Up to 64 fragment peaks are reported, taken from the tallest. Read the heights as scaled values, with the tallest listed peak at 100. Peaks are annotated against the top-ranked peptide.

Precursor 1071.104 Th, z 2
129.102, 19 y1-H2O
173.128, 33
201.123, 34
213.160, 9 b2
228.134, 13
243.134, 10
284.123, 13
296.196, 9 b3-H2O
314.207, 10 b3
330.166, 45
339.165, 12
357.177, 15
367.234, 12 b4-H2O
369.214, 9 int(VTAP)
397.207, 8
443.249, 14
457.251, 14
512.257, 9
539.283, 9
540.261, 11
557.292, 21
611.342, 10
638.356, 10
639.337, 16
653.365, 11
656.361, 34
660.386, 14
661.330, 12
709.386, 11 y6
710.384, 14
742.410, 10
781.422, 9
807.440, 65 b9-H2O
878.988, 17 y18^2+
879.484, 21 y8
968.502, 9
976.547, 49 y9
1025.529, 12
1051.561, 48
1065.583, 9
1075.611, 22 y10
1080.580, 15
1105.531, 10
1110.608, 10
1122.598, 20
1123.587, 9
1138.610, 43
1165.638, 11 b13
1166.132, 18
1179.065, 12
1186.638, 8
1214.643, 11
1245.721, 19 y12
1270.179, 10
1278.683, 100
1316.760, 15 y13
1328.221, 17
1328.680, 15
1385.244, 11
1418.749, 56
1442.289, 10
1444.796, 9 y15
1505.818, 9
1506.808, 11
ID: IVTAPTNGAAGIVPAVLNYATK, very likely
Modifications: none; Intensity explained: 26%; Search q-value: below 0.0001; Protein match: L-serine dehydratase (Amuc_1268, B2URK8); Residues: 286-307; Species: Akkermansia muciniphila; Measured neutral mass: 2140.193 Da; Order not shown by the fragments: I1-V2, P5-N7, G8-A9, G11-I12, A15-V16, L17-K22

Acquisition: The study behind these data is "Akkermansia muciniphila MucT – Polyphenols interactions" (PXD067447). The specimen is from Akkermansia muciniphila ATCC BAA-835. The digestion used trypsin. Fragmentation was carried out by HCD, with Orbitrap Exploris 480 as the instrument.